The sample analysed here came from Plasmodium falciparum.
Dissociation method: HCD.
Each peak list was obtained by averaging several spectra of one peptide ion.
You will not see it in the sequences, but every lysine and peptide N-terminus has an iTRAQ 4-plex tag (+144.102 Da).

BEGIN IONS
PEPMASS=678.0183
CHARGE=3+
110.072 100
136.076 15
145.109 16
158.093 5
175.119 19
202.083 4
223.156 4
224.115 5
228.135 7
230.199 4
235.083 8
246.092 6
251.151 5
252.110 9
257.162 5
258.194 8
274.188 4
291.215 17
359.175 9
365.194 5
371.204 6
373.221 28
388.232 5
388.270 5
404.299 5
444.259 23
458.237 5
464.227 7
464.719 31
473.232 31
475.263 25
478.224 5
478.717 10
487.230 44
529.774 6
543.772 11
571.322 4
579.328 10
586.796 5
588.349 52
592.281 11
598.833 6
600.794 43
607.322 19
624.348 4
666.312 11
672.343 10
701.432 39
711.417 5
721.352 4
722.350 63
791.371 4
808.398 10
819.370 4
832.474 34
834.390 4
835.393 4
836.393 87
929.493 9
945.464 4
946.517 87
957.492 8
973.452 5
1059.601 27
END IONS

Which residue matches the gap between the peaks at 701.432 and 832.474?
Difference 131.042, in line with methionine (M) (residue mass 131.040).

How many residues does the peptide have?
Peptide length = 16 residues.

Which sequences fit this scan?
LDAYDNHLNMILSNVR [0.99]

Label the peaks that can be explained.
| m/z | ion |
|---|---|
| 175.119 | y1 |
| 274.188 | y2 |
| 388.232 | y3 |
| 475.263 | y4 |
| 588.349 | y5 |
| 701.432 | y6 |
| 832.474 | y7 |
| 946.517 | y8 |
| 1059.601 | y9 |
| 598.833 | y10^2 |
| 258.194 | b1 |
| 373.221 | b2 |
| 444.259 | b3 |
| 607.322 | b4 |
| 722.350 | b5 |
| 836.393 | b6 |
| 973.452 | b7 |
| 487.230 | b7^2 |
| 543.772 | b8^2 |
| 600.794 | b9^2 |
| 666.312 | b10^2 |
| 158.093 | y1-NH3 |
| 257.162 | y2-NH3 |
| 371.204 | y3-NH3 |
| 458.237 | y4-NH3 |
| 571.322 | y5-NH3 |
| 819.370 | b6-NH3 |
| 478.224 | b7-H2O^2 |
| 478.717 | b7-NH3^2 |
| 592.281 | b9-NH3^2 |
| 230.199 | a1 |
| 579.328 | a4 |
| 808.398 | a6 |
| 945.464 | a7 |
| 672.343 | precursor-NH3^3 |
| 202.083 | int(SN) |
| 223.156 | int(HL-CO) |
| 224.115 | int(NH-CO) |
| 228.135 | int(LN) |
| 246.092 | int(NM) |
| 251.151 | int(HL) |
| 252.110 | int(NH) |
| 359.175 | int(LNM) |
| 365.194 | int(NHL) |
| 110.072 | immonium H |
| 136.076 | immonium Y |
| 145.109 | cleaved tag |

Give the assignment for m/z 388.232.
m/z 388.232: y3, the last 3 residues (NVR), charge 1+.

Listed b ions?
b1, b2, b3, b4, b5, b6, b7, b8, b9 and b10.

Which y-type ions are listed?
y1, y2, y3, y4, y5, y6, y7, y8, y9 and y10.